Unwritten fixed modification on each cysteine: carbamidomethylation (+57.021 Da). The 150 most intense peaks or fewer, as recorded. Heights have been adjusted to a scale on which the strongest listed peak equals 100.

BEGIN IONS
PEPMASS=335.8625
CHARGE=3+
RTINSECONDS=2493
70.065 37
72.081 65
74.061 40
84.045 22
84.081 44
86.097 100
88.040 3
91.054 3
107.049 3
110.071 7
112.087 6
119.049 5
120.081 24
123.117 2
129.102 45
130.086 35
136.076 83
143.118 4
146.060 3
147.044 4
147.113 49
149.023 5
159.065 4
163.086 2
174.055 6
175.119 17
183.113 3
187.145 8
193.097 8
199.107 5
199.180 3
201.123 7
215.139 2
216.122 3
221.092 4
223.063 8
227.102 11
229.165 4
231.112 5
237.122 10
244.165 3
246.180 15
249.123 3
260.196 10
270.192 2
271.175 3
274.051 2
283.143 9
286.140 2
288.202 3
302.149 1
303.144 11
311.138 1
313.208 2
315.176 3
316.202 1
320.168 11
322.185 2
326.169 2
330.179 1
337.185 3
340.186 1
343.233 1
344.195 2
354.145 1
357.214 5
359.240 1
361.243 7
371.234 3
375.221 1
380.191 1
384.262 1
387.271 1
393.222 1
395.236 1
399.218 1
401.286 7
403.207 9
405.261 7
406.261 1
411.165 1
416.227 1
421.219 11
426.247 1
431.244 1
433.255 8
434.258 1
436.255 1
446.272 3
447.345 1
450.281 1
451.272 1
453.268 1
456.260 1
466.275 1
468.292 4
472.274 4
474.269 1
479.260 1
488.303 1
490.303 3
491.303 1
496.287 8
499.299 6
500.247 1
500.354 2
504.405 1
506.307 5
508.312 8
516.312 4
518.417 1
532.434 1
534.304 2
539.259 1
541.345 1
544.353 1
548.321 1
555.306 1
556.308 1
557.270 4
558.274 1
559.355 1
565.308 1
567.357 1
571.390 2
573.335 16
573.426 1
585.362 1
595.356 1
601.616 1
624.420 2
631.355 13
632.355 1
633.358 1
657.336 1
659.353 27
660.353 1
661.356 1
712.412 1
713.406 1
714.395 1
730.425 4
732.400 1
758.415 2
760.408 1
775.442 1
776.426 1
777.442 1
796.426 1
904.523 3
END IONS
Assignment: TYRLPEVK
Conf.: 95%
Molecular formula: C46H76N12O13; Monoisotopic mass: 1004.5655 Da; Precursor mass error: +0.2 ppm; Share of listed intensity explained: 66%; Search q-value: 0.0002; From protein: Aldehyde dehydrogenase,putative (G4LWI3); Protein positions: 4-11; Species: Schistosoma mansoni; Order taken from the database: none
Explained peaks: 147.113 [y_1] | 74.061 [y_1^2] | 246.180 [y_2] | 375.221 [y_3] | 472.274 [y_4] | 585.362 [y_5] | 371.234 [y_6^2] | 904.523 [y_7] | 421.219 [b_3] | 534.304 [b_4] | 631.355 [b_5] | 129.102 [y_1-H2O] | 130.086 [y_1-NH3] | 357.214 [y_3-H2O] | 403.207 [b_3-H2O] | 237.122 [a_2] | 393.222 [a_3] | 506.307 [a_4] | 199.107 [int. PE-CO] | 227.102 [int. PE] | 270.192 [int. RL] | 320.168 [int. YR] | 326.169 [int. PEV] | 340.186 [int. LPE] | 433.255 [int. YRL] | 496.287 [int. RLPE] | 70.065 [imm P] | 72.081 [imm V] | 84.045 [imm E-H2O] | 84.081 [imm K-NH3] | 86.097 [imm L/I] | 112.087 [imm R-NH3] | 136.076 [imm Y] | 434.258 [int. YRL iso1] | 632.355 [b_5 iso1] | 633.358 [b_5 iso2]

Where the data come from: The sample was taken from Schistosoma mansoni. Digestion: trypsin.